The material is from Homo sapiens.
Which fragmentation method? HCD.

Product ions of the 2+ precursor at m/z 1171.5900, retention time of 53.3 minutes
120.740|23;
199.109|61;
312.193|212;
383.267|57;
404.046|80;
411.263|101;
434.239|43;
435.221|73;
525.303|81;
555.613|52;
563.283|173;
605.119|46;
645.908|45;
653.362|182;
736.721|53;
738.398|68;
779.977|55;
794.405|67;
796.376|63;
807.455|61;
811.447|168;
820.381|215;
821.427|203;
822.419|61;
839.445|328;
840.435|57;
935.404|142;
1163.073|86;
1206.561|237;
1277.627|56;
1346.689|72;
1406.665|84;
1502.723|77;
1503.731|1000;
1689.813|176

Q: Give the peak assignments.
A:
- 199.109: b2
- 312.193: b3
- 383.267: a4
- 411.263: b4
- 435.221: y4
- 525.303: b5
- 563.283: y6
- 653.362: b6
- 738.398: internal-PLVNQW
- 811.447: a7
- 820.381: y9
- 821.427: b7-H2O
- 822.419: b7-NH3
- 839.445: b7
- 935.404: y10
- 1163.073: parent-NH3 2+
- 1206.561: y13
- 1406.665: y15
- 1503.731: y16
- 1689.813: y17

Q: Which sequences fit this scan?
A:
  TPLVNQWPSLGTLN[+0.9840]GAEGASNSK [almost certain]

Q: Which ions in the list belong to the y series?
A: y4, y6, y9, y10, y13, y15, y16 and y17.

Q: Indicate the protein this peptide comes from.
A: RUN domain-containing protein 3A (RUNDC3A, Q59EK9), residues 338 to 360.

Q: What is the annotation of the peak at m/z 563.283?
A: m/z 563.283 is y6: the last 6 residues (GASNSK), charge 1+.